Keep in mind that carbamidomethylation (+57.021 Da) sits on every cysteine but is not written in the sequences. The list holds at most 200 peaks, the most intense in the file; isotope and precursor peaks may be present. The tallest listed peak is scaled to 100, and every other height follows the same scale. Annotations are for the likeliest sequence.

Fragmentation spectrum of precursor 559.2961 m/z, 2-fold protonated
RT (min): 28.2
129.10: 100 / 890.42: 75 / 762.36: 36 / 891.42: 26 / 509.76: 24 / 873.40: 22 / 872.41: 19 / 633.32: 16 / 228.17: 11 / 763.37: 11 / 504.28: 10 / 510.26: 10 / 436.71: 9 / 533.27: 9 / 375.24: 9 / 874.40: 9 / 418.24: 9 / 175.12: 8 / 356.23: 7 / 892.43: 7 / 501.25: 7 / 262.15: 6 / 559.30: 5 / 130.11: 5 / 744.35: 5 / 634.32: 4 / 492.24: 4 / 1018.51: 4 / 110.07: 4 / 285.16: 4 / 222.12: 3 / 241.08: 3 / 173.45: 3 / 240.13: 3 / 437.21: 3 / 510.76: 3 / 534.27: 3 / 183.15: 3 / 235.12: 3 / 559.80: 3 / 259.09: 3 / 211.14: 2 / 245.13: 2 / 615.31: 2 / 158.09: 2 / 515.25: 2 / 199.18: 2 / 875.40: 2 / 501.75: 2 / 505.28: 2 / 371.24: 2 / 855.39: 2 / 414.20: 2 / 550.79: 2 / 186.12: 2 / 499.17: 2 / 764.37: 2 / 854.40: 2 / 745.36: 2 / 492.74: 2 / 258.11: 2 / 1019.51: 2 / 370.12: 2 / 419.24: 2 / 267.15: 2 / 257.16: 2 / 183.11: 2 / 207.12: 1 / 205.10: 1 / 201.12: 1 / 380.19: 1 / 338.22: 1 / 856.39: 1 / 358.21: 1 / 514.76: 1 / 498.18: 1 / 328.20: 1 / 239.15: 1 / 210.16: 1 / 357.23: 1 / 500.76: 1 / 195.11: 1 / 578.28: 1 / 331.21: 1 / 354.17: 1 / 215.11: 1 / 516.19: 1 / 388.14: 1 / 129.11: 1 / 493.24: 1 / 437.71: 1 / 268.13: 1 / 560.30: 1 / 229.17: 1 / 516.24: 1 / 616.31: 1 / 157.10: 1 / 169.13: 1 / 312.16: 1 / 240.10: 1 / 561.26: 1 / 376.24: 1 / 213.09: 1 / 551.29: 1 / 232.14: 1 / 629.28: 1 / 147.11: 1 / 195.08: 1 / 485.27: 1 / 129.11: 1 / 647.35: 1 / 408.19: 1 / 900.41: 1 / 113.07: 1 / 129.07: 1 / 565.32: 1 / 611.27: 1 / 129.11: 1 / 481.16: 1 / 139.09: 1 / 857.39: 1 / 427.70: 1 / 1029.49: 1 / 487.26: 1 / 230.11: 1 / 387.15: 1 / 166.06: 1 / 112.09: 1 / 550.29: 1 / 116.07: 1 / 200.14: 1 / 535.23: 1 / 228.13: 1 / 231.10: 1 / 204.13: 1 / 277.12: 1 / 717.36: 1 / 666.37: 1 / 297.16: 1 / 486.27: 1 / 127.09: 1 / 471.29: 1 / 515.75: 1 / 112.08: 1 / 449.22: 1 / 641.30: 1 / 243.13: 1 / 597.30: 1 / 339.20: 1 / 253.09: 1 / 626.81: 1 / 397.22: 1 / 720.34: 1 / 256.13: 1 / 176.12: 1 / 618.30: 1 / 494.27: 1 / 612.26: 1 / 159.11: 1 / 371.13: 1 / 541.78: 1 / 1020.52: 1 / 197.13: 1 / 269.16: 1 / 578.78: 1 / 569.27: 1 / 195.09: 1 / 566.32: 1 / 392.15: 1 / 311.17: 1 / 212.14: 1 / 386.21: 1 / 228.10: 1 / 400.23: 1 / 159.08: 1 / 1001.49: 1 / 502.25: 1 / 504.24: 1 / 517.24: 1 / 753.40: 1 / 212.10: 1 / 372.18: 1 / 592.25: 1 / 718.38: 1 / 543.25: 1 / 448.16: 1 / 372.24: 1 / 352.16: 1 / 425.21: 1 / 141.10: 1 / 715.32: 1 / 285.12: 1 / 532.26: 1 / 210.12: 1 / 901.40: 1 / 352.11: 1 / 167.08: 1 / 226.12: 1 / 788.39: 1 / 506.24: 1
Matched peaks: 112.09 Imm-R-17, 129.11 Imm-R, 158.09 y1-17, 175.12 y1, 176.12 y1 13C, 183.11 LS-18 internal, 201.12 LS internal, 210.16 b2-18, 211.14 b2-17, 228.17 b2, 229.17 b2 13C, 230.11 QE-28 internal, 231.10 EE-28 internal, 240.10 QE-18 internal, 241.08 EE-18 internal, 243.13 EL internal, 245.13 y2-17, 257.16 KQ internal, 258.11 QE internal, 259.09 EE internal, 262.15 y2, 338.22 b3-18, 339.20 b3-17, 354.17 EEL-18 internal, 356.23 b3, 357.23 b3 13C, 358.21 y3-17, 370.12 EEE-18 internal, 371.13 EEE-18 internal 13C, 372.18 EEL internal, 375.24 y3, 376.24 y3 13C, 386.21 KQE internal, 387.15 QEE internal, 388.14 EEE internal, 436.71 y7-18^2, 437.21 y7-18^2 13C, 437.71 y7-18^2 13C2, 485.27 b4, 486.27 y4-18, 500.76 y8-18^2, 501.25 y8-17^2, 501.75 y8-17^2 13C, 502.25 y8-17^2 13C2, 504.28 y4, 505.28 y4 13C, 509.76 y8^2, 510.26 y8^2 13C, 510.76 y8^2 13C2, 516.19 QEEE internal, 550.29 prec-18^2, 550.79 prec-17^2, 551.29 prec-17^2 13C, 559.30 prec^2, 559.80 prec^2 13C, 560.30 prec^2 13C2, 615.31 y5-18, 633.32 y5, 634.32 y5 13C, 744.35 y6-18, 745.36 y6-18 13C, 762.36 y6, 763.37 y6 13C, 764.37 y6 13C2, 872.41 y7-18, 873.40 y7-17, 874.40 y7-17 13C, 875.40 y7-17 13C2, 890.42 y7, 891.42 y7 13C, 892.43 y7 13C2, 1001.49 y8-17, 1018.51 y8, 1019.51 y8 13C, 1020.52 y8 13C2
Peptide: VKQEEELSR (prob. 0.99)
Modifications: none
Chemical formula: C46H80N14O18
Calculated monoisotopic mass: 1116.5775 Da
Precursor error: +0.1 ppm
Explained intensity: 63%
Protein match: Ribonuclease Y (rny, Q8RHT2)
Position in protein: 126-134
Species: Fusobacterium nucleatum

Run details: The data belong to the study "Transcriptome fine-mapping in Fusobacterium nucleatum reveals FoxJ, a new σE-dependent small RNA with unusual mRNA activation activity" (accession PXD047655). Material from Fusobacterium nucleatum subsp. nucleatum ATCC 23726 was analysed. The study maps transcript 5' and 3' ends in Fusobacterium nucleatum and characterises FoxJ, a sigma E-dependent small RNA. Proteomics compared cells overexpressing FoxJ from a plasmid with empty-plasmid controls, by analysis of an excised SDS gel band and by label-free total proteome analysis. Experimental condition: strain: ATCC 23726; material: cells; genome: NZ_CP028109.1. Proteolysis was carried out with trypsin. Fragmentation by HCD; spectra measured on Orbitrap Fusion.